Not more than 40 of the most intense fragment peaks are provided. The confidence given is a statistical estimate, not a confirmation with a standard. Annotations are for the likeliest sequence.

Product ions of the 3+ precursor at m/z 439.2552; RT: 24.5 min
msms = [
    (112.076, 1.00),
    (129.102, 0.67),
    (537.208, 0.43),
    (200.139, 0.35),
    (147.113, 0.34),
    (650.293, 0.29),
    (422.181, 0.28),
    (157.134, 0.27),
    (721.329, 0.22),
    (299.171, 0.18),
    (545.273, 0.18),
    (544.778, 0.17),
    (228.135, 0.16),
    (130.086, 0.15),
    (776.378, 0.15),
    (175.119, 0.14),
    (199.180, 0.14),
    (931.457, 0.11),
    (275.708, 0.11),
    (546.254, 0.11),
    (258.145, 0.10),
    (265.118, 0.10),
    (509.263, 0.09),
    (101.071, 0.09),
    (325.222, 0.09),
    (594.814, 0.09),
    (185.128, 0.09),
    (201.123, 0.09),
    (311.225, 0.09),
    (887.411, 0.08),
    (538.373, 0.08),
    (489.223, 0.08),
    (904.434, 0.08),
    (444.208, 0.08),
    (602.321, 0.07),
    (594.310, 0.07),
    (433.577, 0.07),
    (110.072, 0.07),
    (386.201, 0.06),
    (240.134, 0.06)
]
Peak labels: 175.119 y1 +R, 422.181 y3 +C[Carbamidomethyl]S, 537.208 y4 +D, 650.293 y5 +L, 721.329 y6 +A, 931.457 y8 +PL, 129.102 b2++ +KK, 325.222 b6-NH3++, 433.577 precursor-NH3+++
First choice: KKKPLALDC[Carbamidomethyl]SR - 99%
Modified residues: carbamidomethylation on C9
Calculated mass: 1314.7442 Da
Mass error: -0.3 ppm
Cleavages seen: 7 of 10
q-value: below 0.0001
Source protein: Unconventional myosin-VIIb (Myo7b, Q99MZ6)
Location: 1756-1766
Species: Mus musculus
Neutral mass: 1314.744 Da

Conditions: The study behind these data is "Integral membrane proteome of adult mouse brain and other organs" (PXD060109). The material is from Mus musculus. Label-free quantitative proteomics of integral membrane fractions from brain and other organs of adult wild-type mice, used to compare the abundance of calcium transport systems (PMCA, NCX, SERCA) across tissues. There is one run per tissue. Recorded for this sample: genotype: wild type; material: kidney; extract: integral membrane fraction (carbonate-extracted); time: adult. Cleaved with trypsin.